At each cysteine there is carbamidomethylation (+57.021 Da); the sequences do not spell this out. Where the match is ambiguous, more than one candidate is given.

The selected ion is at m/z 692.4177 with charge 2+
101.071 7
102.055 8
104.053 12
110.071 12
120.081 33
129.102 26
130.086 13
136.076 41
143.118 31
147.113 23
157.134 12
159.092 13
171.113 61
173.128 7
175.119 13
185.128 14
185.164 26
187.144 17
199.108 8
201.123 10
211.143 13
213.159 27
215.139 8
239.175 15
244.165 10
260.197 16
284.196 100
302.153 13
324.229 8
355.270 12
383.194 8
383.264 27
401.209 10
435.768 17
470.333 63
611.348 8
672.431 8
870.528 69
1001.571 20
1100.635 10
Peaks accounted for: [(147.113, "y1"), (260.197, "y2"), (470.333, "y4"), (672.431, "y6"), (870.528, "y8"), (435.768, "y8++"), (1001.571, "y9"), (1100.635, "y10"), (171.113, "b2"), (284.196, "b3"), (383.264, "b4"), (129.102, "y1-H2O"), (130.086, "y1-NH3"), (355.270, "y3-H2O"), (143.118, "a2"), (185.164, "int. VI-CO"), (199.108, "int. PT"), (211.143, "int. PL"), (213.159, "int. VI"), (324.229, "int. PLI"), (104.053, "imm. M")]
Rank 1: AVIVMPTTTPLIK
Posterior probability: 99%
Next best: none
Formula: C64H114N14O17S; Monoisotopic mass: 1382.8207 Da; Precursor mass error: +0.1 ppm; Share of listed intensity explained: 69%; Bonds covered: 8 of 12; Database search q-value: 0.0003

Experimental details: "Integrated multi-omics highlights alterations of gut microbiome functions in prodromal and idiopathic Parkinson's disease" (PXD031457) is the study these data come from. The sample: organism: human gut metagenome; material: feces. Digestion protease: trypsin. Mass spectrometer used: Q Exactive HF.